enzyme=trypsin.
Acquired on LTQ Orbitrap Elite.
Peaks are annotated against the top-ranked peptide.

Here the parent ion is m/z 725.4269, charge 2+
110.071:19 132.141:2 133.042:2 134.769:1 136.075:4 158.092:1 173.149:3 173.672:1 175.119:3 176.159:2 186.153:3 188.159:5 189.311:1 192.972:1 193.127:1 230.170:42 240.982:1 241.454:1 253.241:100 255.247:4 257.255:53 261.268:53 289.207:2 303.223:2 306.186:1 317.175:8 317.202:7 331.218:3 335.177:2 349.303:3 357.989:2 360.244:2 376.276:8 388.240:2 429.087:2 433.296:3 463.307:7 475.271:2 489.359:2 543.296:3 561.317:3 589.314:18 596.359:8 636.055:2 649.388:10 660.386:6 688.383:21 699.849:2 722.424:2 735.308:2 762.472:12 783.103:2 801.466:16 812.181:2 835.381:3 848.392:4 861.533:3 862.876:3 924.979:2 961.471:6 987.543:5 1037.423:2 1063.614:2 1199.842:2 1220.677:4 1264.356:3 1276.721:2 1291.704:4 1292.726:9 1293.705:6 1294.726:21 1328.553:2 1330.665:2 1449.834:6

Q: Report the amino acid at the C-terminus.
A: Residue: lysine (K).

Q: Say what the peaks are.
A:
m/z 376.276: y1
m/z 463.307: y2
m/z 649.388: y3
m/z 762.472: y4
m/z 861.533: y5
m/z 317.202: b1
m/z 388.240: b2
m/z 475.271: b3
m/z 589.314: b4
m/z 688.383: b5
m/z 801.466: b6
m/z 987.543: b7
m/z 289.207: a1
m/z 360.244: a2
m/z 561.317: a4
m/z 660.386: a5
m/z 230.170: whole tag

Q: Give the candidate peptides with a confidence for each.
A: [TMT6plex]-SASNVLWSK[TMT6plex], probability 0.99